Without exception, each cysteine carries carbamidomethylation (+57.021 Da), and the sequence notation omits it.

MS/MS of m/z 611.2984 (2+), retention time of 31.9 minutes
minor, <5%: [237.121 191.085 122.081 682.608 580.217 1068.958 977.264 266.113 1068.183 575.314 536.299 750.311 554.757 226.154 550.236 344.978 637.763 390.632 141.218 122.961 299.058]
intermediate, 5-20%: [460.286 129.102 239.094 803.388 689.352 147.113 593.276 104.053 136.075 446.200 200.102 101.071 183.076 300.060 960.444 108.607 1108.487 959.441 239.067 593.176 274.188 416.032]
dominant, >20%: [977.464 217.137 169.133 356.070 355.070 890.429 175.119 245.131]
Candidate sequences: {"LMSSNNDSVVR": "99%"}
Elemental formula: C48H84N16O19S
Mass error: +0.3 ppm
Explained intensity: 50%
Source protein: Uncharacterized protein (AXG93_1231s1240, A0A176VRS5)
Location: 251-261
Organism: Marchantia polymorpha
Measured neutral mass: 1220.582 Da
Stretches of unproven order: S8-V9
Peak annotations: 977.464 [y9] | 217.137 [a2] | 890.429 [y8] | 175.119 [y1] | 245.131 [b2] | 460.286 [y4] | 803.388 [y7] | 689.352 [y6] | 104.053 [M immonium] | 960.444 [y9-17] | 1108.487 [y10] | 959.441 [y9-18] | 274.188 [y2] | 575.314 [y5] | 554.757 [y10^2]

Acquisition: Sample origin: Marchantia polymorpha. Experimental condition: run type: fraction series; material: thallus with rhizoids; pooled conditions: Tak-1, Tak-2, Mpfer-1, Mpmri-1; extract: strong cation exchange fractionation; fraction: SCX fraction 6. Enzyme: trypsin. Fragmentation was carried out by HCD, with Q Exactive Plus as the instrument.